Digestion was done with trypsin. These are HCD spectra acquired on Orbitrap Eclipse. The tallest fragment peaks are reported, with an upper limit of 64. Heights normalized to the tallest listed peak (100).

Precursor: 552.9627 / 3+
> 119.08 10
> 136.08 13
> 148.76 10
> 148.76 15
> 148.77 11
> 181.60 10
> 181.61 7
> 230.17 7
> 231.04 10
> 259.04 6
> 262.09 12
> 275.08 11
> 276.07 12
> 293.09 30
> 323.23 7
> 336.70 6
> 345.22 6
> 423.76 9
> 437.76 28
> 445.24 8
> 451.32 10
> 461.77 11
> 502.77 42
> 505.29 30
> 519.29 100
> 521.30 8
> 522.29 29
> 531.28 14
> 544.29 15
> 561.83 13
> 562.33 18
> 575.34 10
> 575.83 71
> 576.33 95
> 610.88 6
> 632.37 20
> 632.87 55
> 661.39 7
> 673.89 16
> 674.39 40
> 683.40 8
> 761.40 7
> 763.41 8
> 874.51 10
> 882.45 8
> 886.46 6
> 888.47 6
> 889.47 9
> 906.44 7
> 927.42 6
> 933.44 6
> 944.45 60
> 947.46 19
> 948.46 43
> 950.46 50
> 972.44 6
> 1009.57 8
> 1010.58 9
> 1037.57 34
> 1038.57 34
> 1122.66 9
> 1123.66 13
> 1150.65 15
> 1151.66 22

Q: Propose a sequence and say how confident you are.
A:
1. (+304.21)-RVENAYILTC(+57.02)N: 99%

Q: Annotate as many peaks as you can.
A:
y2 +C(+57.02)N 293.09
b3²⁺ +(+304.21)-RVE 345.22
b5 +NA 874.51
b5²⁺ 437.76
b6 +Y 1037.57
b6²⁺ 519.29
b7 +I 1150.65
b7²⁺ 575.83
b8²⁺ +L 632.37
y2-H2O 275.08
y2-NH3 276.07
b3-NH3²⁺ 336.70
b9-H2O²⁺ 673.89
a6 1009.57
a7 1122.66
imm(Y) 136.08
b7²⁺ isotope 576.33
a6 isotope 1010.58
b6 isotope 1038.57

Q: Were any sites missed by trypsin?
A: 1 found, after R1.